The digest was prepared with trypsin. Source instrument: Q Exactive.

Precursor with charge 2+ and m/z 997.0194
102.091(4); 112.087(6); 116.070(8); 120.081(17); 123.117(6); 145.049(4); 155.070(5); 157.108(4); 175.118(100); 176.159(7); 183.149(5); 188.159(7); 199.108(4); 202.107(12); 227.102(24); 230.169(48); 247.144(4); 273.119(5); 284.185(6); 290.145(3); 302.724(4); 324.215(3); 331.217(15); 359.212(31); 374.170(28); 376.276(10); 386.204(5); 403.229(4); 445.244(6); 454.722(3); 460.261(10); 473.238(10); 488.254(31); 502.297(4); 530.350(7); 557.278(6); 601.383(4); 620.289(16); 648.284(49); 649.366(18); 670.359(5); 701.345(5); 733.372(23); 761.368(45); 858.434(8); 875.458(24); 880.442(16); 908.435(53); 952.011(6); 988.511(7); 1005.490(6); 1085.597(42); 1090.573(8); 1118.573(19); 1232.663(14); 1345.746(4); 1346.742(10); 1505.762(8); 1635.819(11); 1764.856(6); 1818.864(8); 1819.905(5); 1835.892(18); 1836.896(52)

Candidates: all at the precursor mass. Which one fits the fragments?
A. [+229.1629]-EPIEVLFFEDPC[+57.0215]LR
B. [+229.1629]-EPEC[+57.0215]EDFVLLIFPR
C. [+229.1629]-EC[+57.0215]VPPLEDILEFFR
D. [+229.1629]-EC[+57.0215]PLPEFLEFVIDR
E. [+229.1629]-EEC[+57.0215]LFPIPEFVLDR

E, which is [+229.1629]-EEC[+57.0215]LFPIPEFVLDR. Matching the b and y ions to the spectrum gives 2 for A, 2 for B, 2 for C, 6 for D and 16 for E.

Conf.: 99%
Fragment ions: {"175.118": "y1", "290.145": "y2", "403.229": "y3", "502.297": "y4", "649.366": "y5", "875.458": "y7", "1085.597": "y9", "1232.663": "y10", "1345.746": "y11", "359.212": "b1", "488.254": "b2", "648.284": "b3", "761.368": "b4", "908.435": "b5", "1005.490": "b6", "1118.573": "b7", "157.108": "y1-H2O", "273.119": "y2-NH3", "386.204": "y3-NH3", "858.434": "y7-NH3", "331.217": "a1", "460.261": "a2", "620.289": "a3", "733.372": "a4", "880.442": "a5", "1090.573": "a7", "988.511": "prec-NH3(2+)", "199.108": "int. PE-CO", "227.102": "int. PE", "247.144": "int. FV", "374.170": "int. PEF", "473.238": "int. PEFV", "701.345": "int. PEFVLD", "112.087": "R-NH3 immonium", "120.081": "F immonium", "230.169": "intact tag"}